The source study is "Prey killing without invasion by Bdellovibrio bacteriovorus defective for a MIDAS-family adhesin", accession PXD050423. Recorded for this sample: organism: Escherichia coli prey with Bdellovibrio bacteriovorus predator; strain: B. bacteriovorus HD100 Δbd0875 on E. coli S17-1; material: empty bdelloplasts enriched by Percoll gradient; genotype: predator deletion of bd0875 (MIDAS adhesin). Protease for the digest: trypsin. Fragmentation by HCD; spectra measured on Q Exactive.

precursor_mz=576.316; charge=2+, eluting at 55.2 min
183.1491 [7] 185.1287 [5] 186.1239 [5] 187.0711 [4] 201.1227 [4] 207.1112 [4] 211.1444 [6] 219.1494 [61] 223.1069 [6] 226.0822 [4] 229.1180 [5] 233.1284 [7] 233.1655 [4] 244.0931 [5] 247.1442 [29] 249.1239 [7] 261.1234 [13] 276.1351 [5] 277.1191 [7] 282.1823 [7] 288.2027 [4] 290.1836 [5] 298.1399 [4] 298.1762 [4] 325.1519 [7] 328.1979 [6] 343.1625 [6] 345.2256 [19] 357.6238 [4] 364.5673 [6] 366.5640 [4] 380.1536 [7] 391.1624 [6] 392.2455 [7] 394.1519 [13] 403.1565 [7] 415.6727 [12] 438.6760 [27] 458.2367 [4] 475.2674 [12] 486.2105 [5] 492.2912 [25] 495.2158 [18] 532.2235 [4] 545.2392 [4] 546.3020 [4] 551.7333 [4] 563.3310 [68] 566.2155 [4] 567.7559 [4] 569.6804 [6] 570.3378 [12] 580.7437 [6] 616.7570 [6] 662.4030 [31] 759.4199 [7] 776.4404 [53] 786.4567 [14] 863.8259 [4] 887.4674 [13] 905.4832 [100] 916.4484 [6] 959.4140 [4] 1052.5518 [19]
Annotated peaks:
288.2027,y2
345.2256,y3
492.2912,y4
563.3310,y5
662.4030,y6
776.4404,y7
905.4832,y8
1052.5518,y9
247.1442,b2
328.1979,y3-NH3
475.2674,y4-NH3
546.3020,y5-NH3
759.4199,y7-NH3
887.4674,y8-H2O
219.1494,a2
226.0822,internal EN-H2O
244.0931,internal EN
249.1239,internal FE-CO
276.1351,internal AFG
277.1191,internal FE
325.1519,internal ENV-H2O
343.1625,internal ENV
391.1624,internal FEN
Likeliest peptide: VFENVAFGLR (99%)
Molecular formula: C54H82N14O14
Monoisotopic mass: 1150.6135 Da
Bonds covered: 8 of 9
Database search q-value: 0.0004
Cleavage: one end was not made by the enzyme